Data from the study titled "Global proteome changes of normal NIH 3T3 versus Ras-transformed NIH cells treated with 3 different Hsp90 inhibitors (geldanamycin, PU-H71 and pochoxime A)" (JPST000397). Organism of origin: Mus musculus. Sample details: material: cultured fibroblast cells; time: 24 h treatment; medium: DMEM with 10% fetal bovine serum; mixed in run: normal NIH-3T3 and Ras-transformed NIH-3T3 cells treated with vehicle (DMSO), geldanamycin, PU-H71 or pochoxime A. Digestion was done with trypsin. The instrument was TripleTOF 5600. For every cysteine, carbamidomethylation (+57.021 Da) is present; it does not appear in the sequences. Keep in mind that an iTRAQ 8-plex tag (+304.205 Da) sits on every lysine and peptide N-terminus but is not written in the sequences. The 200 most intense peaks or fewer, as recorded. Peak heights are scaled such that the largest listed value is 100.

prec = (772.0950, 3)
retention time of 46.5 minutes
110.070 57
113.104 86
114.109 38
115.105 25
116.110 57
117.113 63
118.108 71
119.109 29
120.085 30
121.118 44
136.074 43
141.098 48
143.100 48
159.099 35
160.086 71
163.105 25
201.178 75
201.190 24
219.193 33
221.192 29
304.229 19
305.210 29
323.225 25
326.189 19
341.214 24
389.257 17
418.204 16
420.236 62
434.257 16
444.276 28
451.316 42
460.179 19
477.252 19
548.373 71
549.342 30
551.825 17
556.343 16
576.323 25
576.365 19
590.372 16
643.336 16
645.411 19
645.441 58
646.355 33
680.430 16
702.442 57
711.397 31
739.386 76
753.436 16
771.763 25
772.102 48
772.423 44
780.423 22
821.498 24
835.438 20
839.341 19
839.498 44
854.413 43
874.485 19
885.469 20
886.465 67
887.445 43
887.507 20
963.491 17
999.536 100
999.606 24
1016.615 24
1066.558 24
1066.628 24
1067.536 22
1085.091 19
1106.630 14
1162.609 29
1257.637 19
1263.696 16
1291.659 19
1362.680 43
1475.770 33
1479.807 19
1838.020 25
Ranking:
#1 DGVYFLYEALHGPPK, probability 0.99
Modifications: only the fixed ones
Molecular formula: C96[13C]14H164N24[15N]2O28
Share of listed intensity explained: 49%
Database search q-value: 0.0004
Taxon: Mus musculus
Precursor neutral mass: 2313.263 Da
Order not shown by the fragments: none
Explained peaks:
451.316	y1
548.373	y2
645.411	y3
702.442	y4
839.498	y5
1838.020	y13
420.236	b1
477.252	b2
576.323	b3
739.386	b4
886.465	b5
999.536	b6
1162.609	b7
1291.659	b8
1362.680	b9
1475.770	b10
835.438	b12²⁺
711.397	a4
110.070	immonium H
136.074	immonium Y
305.210	cleaved tag
113.104	reporter
114.109	reporter
115.105	reporter
116.110	reporter
117.113	reporter
118.108	reporter
119.109	reporter
121.118	reporter